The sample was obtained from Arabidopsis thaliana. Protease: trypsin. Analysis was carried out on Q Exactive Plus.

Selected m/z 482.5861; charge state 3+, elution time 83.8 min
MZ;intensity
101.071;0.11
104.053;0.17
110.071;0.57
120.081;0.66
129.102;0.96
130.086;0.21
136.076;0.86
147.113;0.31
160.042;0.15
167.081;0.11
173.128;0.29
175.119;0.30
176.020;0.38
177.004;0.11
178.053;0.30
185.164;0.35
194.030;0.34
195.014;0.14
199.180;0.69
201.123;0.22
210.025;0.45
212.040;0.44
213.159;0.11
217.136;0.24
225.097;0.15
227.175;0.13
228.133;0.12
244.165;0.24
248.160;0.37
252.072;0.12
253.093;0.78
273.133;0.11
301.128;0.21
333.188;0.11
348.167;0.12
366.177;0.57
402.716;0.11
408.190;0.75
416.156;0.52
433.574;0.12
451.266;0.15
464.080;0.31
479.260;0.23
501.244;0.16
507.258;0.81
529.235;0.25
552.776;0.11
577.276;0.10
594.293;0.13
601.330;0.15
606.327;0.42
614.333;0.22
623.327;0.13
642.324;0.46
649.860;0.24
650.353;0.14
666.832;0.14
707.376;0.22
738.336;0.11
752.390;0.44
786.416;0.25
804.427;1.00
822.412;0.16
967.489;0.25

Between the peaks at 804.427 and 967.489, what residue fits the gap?
For a gap of 163.062, the match is tyrosine (Y), with residue mass 163.063.

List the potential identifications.
1. LLDHYPTVVC(+57.02)TK (confident)

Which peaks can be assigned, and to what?
110.071: Imm-H | 129.102: y1-H2O | 130.086: y1-NH3 | 136.076: Imm-Y | 147.113: y1 | 173.128: internal TV-CO | 199.180: a2 | 201.123: internal TV | 225.097: internal DH-CO | 227.175: b2 | 248.160: y2 | 253.093: internal DH | 273.133: internal HY-CO | 301.128: internal HY | 366.177: internal LDH | 402.716: y7++ | 408.190: y3 | 416.156: internal DHY | 451.266: a4 | 479.260: b4 | 507.258: y4 | 552.776: y9++ | 606.327: y5 | 614.333: a5 | 642.324: b5 | 666.832: y11++ | 707.376: y6 | 786.416: y7-H2O | 804.427: y7 | 822.412: b7-H2O | 967.489: y8

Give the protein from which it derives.
Ribose-phosphate pyrophosphokinase 4 (PRS4, Q680A5), residues 212 to 223; it is shared, with other genes numbering 2.